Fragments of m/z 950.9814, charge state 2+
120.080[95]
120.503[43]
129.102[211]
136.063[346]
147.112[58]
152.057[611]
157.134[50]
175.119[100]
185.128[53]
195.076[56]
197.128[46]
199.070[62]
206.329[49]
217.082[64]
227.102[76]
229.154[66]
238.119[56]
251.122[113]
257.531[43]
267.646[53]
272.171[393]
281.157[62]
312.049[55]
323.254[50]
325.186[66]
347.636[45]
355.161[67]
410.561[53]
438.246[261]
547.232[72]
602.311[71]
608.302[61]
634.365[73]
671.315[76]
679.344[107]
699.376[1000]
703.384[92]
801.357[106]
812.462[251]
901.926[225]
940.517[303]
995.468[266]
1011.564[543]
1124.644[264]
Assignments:
a2: 157.134
y1: 175.119
b2: 185.128
internal-VP: 197.128
internal-PE: 227.102
y2: 272.171
b4-H3PO4: 325.186
internal-PEQ: 355.161
b7-H3PO4: 679.344
y7: 699.376
y8: 812.462
y9: 940.517
y10: 1011.564
y11: 1124.644
Suggested sequence: ALAS[+79.9663]PEQLAQLPSSGVPR (99%)
Intensity explained: 49%; Bonds covered: 8 of 17; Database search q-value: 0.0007; From protein: TSC22 domain family protein 4 (TSC22D4, Q9Y3Q8); Measured neutral mass: 1899.948 Da; Stretches of unproven order: A1-L2, A3-Q7, P12-V16

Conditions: Sample from Homo sapiens. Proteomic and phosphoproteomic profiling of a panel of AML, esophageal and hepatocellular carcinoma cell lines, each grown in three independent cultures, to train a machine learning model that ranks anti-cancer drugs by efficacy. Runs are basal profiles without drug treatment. The sample: material: cancer cell line. Protease: trypsin. Run on Q Exactive Plus.